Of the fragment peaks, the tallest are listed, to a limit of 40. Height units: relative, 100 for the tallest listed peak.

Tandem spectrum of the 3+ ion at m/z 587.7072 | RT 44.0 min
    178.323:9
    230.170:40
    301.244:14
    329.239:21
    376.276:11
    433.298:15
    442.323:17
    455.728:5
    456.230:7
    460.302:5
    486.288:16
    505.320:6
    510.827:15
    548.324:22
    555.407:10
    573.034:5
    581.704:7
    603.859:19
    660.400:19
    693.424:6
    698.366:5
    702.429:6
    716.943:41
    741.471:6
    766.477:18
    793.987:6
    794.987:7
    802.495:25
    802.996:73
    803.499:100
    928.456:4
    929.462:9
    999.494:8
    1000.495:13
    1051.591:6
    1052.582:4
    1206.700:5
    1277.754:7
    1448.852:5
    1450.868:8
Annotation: 376.276 (y1 +K(tmt)) | 505.320 (y2 +E) | 460.302 (y4^2+ +GK(tmt)) | 510.827 (y5^2+ +T) | 1206.700 (y7 +GE) | 603.859 (y7^2+) | 660.400 (y8^2+ +L) | 716.943 (y9^2+ +L) | 329.239 (b1 +(tmt)-V) | 442.323 (b2 +L) | 555.407 (b3 +L) | 741.471 (b5 +GE) | 693.424 (b9^2+) | 301.244 (a1) | 581.704 (prec-H2O^3+) | 230.170 (cleaved tag)
Putative peptide: (tmt)-VLLGETGK(tmt)EK(tmt)
Confidence: 0.99
Formula: C71[13C]12H144N15[15N]3O22
Precursor mass error: -1.0 ppm
Cleavages seen: 7 of 9
From protein: Small ribosomal subunit protein uS17 (RPS11, P62280)
Location: 23-32
Observed mass: 1760.100 Da
Order taken from the database: G4-E5, G7-K8

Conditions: The sample was obtained from Homo sapiens. Recorded for this sample: material: cultured cells. The enzyme used for digestion was trypsin. Mass spectrometer: Orbitrap Fusion Lumos. Fragmentation method: HCD.